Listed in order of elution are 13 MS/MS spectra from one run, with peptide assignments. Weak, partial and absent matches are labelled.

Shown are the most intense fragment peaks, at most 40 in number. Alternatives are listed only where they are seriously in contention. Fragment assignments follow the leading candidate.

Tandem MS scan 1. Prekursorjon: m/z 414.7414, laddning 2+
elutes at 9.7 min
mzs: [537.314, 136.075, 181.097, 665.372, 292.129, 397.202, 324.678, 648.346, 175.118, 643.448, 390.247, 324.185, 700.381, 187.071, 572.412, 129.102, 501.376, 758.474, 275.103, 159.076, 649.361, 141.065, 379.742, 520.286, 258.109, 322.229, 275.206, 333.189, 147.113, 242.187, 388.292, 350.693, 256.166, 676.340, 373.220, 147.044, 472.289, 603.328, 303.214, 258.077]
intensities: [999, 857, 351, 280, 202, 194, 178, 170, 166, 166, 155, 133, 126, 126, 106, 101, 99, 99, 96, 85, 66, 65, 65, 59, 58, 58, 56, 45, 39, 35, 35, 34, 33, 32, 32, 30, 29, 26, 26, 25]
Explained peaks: 175.12 is y1 +R; 472.29 is y4 +SPL; 603.33 is y5 +M; 700.38 is y6 +P; 350.69 is y6^2+
Peptide candidates:
1. KPMSPLR 0.90
Calculated monoisotopic mass: 827.4687 Da
Mass error: -0.6 ppm
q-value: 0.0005
Probable second peptide in the scan: ADAALLKK/2 at m/z 415.26, with 147.11 is y1; 187.07 is b2; 258.11 is b3; 275.21 is y2; 388.29 is y3; 501.38 is y4; 572.41 is y5; 643.45 is y6; 758.47 is y7

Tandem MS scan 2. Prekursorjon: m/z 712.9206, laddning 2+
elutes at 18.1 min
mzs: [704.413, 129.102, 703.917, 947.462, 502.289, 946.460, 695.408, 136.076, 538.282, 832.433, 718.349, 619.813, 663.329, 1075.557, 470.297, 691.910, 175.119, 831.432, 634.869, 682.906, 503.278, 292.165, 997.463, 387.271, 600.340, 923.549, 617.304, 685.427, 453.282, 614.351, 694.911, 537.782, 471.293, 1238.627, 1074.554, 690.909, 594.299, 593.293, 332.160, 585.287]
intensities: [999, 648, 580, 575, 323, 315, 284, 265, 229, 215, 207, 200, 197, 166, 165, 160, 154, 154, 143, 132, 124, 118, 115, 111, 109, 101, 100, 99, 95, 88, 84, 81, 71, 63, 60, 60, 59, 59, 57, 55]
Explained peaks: 175.12 is y1 +R; 387.27 is y3 +LV; 502.29 is y4 +D; 923.55 is b8; 703.92 is parent-H2O^2+; 704.41 is parent-NH3^2+
Peptide candidates:
1. LRAPITRDDLVR 0.90
Calculated monoisotopic mass: 1423.8259 Da
Mass error: +0.5 ppm
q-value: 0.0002
Probable second peptide in the scan: VSYKDLTDAQQR/2 at m/z 712.36, with 593.29 is b5; 617.30 is y5; 718.35 is y6; 831.43 is y7; 946.46 is y8; 1074.55 is y9

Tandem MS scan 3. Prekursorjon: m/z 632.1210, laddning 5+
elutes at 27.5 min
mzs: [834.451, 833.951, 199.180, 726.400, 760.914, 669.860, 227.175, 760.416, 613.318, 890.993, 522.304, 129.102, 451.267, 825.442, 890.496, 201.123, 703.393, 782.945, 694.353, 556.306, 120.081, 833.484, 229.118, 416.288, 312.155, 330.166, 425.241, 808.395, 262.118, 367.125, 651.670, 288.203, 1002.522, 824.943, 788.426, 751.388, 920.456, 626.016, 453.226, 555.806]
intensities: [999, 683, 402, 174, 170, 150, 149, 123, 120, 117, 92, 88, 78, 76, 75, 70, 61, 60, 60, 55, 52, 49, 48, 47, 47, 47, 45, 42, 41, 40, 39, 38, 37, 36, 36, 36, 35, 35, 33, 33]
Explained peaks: 288.20 is y2 +IR; 451.27 is y3 +Y; 522.30 is y4 +A; 694.35 is y6 +GD; 808.40 is y7 +N; 453.23 is y8^2+ +P; 920.46 is b15^2+; 651.67 is b16^3+ +I; 751.39 is b19^3+ +VEA
Peptide candidates:
1. KYSELTEEDKKVPYEIVEAPNGDAYIR 0.90
Calculated monoisotopic mass: 3155.5663 Da
Mass error: +0.7 ppm
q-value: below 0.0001

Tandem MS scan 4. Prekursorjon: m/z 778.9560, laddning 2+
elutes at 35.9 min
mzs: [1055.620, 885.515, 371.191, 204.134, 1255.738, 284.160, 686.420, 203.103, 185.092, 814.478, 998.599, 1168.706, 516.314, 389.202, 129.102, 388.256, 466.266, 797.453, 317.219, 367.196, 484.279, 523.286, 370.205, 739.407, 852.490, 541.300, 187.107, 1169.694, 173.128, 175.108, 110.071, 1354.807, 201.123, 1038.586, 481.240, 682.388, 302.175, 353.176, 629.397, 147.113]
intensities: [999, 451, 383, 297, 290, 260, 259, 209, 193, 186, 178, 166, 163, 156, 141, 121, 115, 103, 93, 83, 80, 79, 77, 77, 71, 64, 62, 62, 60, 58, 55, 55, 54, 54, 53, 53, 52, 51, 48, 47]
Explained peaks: 147.11 is y1 +K; 204.13 is y2 +G; 317.22 is y3 +I; 388.26 is y4 +A; 516.31 is y5 +Q; 629.40 is y6 +L; 686.42 is y7 +G; 814.48 is y8 +Q; 885.52 is y9 +A; 998.60 is y10 +L; 1055.62 is y11 +G; 1168.71 is y12 +I; 1255.74 is y13 +S; 1354.81 is y14 +V; 203.10 is b2 +TT; 302.18 is b3 +V; 389.20 is b4 +S; 129.10 is y1-H2O; 187.11 is y2-NH3; 797.45 is y8-NH3; 1038.59 is y11-NH3; 185.09 is b2-H2O; 284.16 is b3-H2O; 371.19 is b4-H2O; 484.28 is b5-H2O; 541.30 is b6-H2O; 175.11 is a2; 173.13 is int TV-CO; 201.12 is int TV; 370.21 is int GLAQ
Peptide candidates:
1. TTVSIGLAQGLQAIGK 0.99
Calculated monoisotopic mass: 1555.8934 Da
Mass error: +2.6 ppm
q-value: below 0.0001

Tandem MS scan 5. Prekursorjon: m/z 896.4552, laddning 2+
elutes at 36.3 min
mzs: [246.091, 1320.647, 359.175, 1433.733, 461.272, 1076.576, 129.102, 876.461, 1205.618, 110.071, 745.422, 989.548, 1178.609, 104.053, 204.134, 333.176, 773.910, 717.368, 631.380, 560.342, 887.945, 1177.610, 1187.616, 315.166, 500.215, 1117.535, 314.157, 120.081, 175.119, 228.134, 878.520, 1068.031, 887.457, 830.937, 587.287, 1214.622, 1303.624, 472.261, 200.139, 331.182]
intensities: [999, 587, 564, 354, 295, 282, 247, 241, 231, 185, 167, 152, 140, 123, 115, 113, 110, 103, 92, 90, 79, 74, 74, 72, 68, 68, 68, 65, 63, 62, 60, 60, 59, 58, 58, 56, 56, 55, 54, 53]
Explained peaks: 175.12 is y1 +R; 1320.65 is y11; 1433.73 is y12 +I; 717.37 is y12^2+; 830.94 is y15^2+ +AGV; 359.18 is b4; 472.26 is b5 +I; 1303.62 is y11-NH3; 331.18 is a4; 887.95 is parent-NH3^2+; 228.13 is int AGV; 104.05 is M immonium
Peptide candidates:
1. MAGVIERNGSWTAIMR 0.90
Calculated monoisotopic mass: 1790.8920 Da
Mass error: +2.1 ppm
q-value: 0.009

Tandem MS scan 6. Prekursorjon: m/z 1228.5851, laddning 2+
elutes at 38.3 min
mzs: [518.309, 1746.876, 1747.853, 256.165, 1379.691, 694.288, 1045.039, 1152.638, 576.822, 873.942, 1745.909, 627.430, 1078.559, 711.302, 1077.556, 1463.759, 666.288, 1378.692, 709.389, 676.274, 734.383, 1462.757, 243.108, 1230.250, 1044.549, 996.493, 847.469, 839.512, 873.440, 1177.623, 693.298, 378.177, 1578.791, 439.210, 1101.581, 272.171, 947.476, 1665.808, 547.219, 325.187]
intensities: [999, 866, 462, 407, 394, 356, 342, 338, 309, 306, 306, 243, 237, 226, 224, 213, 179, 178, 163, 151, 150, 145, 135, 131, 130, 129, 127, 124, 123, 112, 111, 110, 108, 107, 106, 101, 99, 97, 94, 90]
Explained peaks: 518.31 is y4; 734.38 is y6 +TD; 847.47 is y7 +L; 1077.56 is y9 +TE; 1462.76 is y13; 873.44 is y16^2+ +PAD; 243.11 is b3 +AGN; 711.30 is b7; 547.22 is b6-NH3; 693.30 is b7-H2O; 694.29 is b7-NH3; 1078.56 is y9 M+1; 1463.76 is y13 M+1
Peptide candidates:
1. AGNYTGFPADGTQVTELTDPVFR 0.90
Calculated monoisotopic mass: 2455.1656 Da
Mass error: -4.0 ppm
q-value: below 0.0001
Probable second peptide in the scan: LGMHLAGTSQPEESISYFDEILDPSEPDPVRKK/3 at m/z 1229.27, with 439.21 is b4; 627.43 is y5; 839.51 is y7; 996.49 is b10; 1152.64 is y10

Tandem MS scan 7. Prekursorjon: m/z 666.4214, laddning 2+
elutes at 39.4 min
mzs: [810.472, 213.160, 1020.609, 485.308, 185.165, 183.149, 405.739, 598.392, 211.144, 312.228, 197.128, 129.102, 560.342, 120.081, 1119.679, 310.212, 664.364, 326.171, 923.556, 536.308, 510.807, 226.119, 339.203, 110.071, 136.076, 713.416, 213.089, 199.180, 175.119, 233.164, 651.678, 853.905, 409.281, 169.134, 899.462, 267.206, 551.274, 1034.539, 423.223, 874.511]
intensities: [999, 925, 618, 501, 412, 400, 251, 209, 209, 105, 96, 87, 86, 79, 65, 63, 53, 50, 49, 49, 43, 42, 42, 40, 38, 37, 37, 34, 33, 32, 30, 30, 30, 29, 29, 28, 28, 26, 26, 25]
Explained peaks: 485.31 is y4; 598.39 is y5 +I; 713.42 is y6 +D; 810.47 is y7 +P; 405.74 is y7^2+; 923.56 is y8 +I; 1020.61 is y9 +P; 510.81 is y9^2+; 1119.68 is y10 +V; 560.34 is y10^2+; 213.16 is b2 +IV; 312.23 is b3 +V; 409.28 is b4 +P; 129.10 is y1-H2O; 185.17 is a2; 169.13 is int VP-CO; 183.15 is int PI-CO; 197.13 is int VP; 211.14 is int PI; 213.09 is int PD; 226.12 is int PQ; 310.21 is int VPI; 326.17 is int IPD; 339.20 is int IPQ; 423.22 is int PIPD; 536.31 is int PIPDI; 664.36 is int PDIPQL
Peptide candidates:
1. IVVPIPDIPQLK 0.99
Calculated monoisotopic mass: 1330.8224 Da
Mass error: +4.4 ppm
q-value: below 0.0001

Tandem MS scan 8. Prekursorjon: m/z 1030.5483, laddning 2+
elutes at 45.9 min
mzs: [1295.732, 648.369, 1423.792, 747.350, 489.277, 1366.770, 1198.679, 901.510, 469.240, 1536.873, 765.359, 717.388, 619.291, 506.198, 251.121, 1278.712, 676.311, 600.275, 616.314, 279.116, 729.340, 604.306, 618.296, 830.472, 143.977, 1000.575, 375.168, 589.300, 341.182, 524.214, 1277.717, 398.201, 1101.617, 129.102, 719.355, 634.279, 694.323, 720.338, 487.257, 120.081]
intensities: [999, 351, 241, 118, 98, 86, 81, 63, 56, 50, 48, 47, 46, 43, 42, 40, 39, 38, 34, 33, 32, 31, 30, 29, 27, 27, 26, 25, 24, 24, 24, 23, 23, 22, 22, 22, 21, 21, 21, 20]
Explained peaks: 489.28 is y4; 604.31 is y5 +D; 717.39 is y6 +L; 830.47 is y7 +I; 901.51 is y8 +A; 1000.58 is y9 +V; 1101.62 is y10 +T; 1198.68 is y11 +P; 1295.73 is y12 +P; 648.37 is y12^2+; 1366.77 is y13 +A; 1423.79 is y14 +G; 1536.87 is y15 +L; 279.12 is b2 +MF; 524.21 is b5 +SGT; 694.32 is b7 +LG; 765.36 is b8 +A; 1277.72 is y12-H2O; 1278.71 is y12-NH3; 619.29 is b6-H2O; 676.31 is b7-H2O; 747.35 is b8-H2O; 251.12 is a2; 120.08 is F immonium
Peptide candidates:
1. MFSGTLGAPPTVAILDNLSR 0.99
Calculated monoisotopic mass: 2059.0772 Da
Mass error: +2.3 ppm
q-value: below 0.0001

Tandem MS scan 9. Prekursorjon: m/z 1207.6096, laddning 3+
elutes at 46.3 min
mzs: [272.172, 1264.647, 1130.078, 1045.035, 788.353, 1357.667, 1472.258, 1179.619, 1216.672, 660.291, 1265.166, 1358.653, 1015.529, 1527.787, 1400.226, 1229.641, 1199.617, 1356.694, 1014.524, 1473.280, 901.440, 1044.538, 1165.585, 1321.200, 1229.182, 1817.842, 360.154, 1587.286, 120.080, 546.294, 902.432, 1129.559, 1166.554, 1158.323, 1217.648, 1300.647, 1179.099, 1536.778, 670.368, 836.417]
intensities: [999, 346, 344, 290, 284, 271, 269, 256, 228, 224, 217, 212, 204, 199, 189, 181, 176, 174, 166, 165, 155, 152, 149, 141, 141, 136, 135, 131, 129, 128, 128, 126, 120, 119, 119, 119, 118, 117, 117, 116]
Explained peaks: 546.29 is y5; 1165.59 is y11; 1044.54 is y19^2+; 1129.56 is y21^2+ +GL; 1179.10 is y22^2+ +V; 1014.52 is b20^2+; 1527.79 is y30-NH3^2+; 360.15 is b3-H2O; 1358.65 is b26-NH3^2+; 120.08 is F immonium; 1045.04 is y19^2+ M+1
Peptide candidates:
1. FTEATEGSGTIAVVGLPFLHEDALYNTAAVVQSGR 0.60

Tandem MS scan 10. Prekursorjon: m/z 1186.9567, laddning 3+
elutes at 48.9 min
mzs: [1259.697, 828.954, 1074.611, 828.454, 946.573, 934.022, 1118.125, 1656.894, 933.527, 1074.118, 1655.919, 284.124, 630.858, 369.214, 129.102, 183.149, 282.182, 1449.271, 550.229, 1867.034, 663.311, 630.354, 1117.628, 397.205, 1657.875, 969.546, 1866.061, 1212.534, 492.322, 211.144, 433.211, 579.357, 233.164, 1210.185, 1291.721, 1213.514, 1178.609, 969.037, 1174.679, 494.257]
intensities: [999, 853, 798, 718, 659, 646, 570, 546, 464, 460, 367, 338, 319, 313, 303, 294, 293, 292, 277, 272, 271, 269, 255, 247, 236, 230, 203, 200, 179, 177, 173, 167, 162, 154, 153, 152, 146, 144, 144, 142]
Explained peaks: 946.57 is y9; 1259.70 is y12 +PTD; 630.35 is y12^2+; 1655.92 is y16; 828.45 is y16^2+; 1866.06 is y18 +PI; 933.53 is y18^2+; 969.04 is y19^2+ +A; 1074.12 is y21^2+ +PL; 1117.63 is y22^2+ +S; 433.21 is b4; 663.31 is b6 +MV; 1212.53 is b11; 129.10 is y1-H2O; 233.16 is a2; 282.18 is int PLA; 284.12 is int PDA; 369.21 is int ALSP; 492.32 is int PLAPI; 630.86 is y12^2+ M+1; 828.95 is y16^2+ M+1; 934.02 is y18^2+ M+1; 969.55 is y19^2+ M+1; 1074.61 is y21^2+ M+1; 1118.13 is y22^2+ M+1
Peptide candidates:
1. IFGDMVGEEYALSPLAPIPDALPTDPAKVALGYK 0.90
Calculated monoisotopic mass: 3557.8368 Da
Mass error: +3.2 ppm
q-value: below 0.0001

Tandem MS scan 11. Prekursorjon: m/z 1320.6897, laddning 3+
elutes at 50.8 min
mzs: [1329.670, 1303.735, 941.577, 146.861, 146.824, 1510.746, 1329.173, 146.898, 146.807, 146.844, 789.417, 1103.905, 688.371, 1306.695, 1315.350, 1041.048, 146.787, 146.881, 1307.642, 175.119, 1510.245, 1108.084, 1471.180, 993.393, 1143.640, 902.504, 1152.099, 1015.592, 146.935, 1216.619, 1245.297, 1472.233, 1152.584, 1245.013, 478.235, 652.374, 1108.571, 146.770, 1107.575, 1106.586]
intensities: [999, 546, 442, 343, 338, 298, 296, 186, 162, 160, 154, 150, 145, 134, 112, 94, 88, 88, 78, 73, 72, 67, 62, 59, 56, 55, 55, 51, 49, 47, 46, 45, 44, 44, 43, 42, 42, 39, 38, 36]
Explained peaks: 175.12 is y1 +R; 941.58 is y9; 1329.17 is y25^2+; 652.37 is b6; 1303.74 is b12; 1510.25 is b28^2+
Peptide candidates:
1. VIPNLDVIRPADPEETAGAWMAAMQRADGPTALILTR 0.60

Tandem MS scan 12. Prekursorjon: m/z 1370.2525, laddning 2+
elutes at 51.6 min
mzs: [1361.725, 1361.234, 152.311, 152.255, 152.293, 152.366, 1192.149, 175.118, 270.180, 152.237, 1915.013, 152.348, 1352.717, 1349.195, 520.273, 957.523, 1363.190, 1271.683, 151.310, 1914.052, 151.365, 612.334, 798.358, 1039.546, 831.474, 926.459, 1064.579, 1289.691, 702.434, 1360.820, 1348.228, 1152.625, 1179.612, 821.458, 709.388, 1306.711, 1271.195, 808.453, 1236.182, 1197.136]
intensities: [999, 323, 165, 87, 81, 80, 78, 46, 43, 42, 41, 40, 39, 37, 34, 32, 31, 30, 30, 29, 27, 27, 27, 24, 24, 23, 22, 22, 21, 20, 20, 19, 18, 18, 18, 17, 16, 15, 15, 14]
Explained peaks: 520.27 is y5; 798.36 is y7 +YD; 926.46 is y8 +K; 1039.55 is y9 +L; 1152.63 is y10 +L; 1289.69 is y11 +H; 1914.05 is y17; 957.52 is y17^2+; 1064.58 is y19^2+ +LT; 1271.20 is y23^2+; 270.18 is b3 +VVA; 612.33 is b6 +IND; 1271.68 is y11-H2O; 808.45 is b8-H2O; 1361.23 is parent-H2O^2+; 1361.73 is parent-NH3^2+
Peptide candidates:
1. VVAINDLTPIETIAHLLKYDSTQGK 0.90
Calculated monoisotopic mass: 2738.4854 Da
Mass error: +1.8 ppm
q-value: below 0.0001

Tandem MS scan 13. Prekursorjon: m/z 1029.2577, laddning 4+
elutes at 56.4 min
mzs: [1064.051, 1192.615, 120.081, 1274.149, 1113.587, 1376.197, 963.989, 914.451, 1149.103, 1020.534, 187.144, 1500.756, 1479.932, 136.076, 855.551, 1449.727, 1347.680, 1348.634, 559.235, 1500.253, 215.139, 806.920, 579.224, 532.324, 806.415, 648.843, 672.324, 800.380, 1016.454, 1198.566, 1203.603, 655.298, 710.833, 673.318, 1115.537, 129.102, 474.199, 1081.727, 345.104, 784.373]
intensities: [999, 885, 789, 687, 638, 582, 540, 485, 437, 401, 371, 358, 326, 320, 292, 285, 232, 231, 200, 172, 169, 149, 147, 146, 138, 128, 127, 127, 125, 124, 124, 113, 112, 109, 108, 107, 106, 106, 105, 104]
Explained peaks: 648.84 is y11^2+; 806.42 is y14^2+ +SLD; 914.45 is y16^2+ +SE; 963.99 is y17^2+ +V; 1020.53 is y18^2+ +I; 1064.05 is y19^2+ +S; 1113.59 is y20^2+ +V; 1149.10 is y21^2+ +A; 1192.62 is y22^2+ +S; 1274.15 is y23^2+ +Y; 1347.68 is y24^2+ +F; 1376.20 is y25^2+ +G; 1449.73 is y26^2+ +F; 1500.25 is y27^2+ +T; 215.14 is b2 +TI; 559.24 is b5 +DND; 672.32 is b6 +L; 800.38 is b8 +GA; 1016.45 is b10 +TD; 1115.54 is b11 +V; 655.30 is b6-NH3; 1198.57 is b12-H2O; 187.14 is a2; 345.10 is int DND; 120.08 is F immonium; 136.08 is Y immonium; 806.92 is y14^2+ M+1; 1500.76 is y27^2+ M+1
Peptide candidates:
1. TIDNDLGATDVTFGFYSAVSIVSESLDRLETTANAHQR 0.99
Calculated monoisotopic mass: 4112.9927 Da
Mass error: +2.2 ppm
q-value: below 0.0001

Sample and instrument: The origin of the sample is Akkermansia muciniphila ATCC BAA-835. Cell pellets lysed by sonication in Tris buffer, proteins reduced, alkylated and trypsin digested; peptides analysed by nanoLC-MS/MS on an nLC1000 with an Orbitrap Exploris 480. Sample details: strain: MucT (ATCC BAA-835); material: cells; medium: basal medium; treatment: vehicle control; time: 21 h. Digest: trypsin. These are HCD spectra acquired on Orbitrap Exploris 480.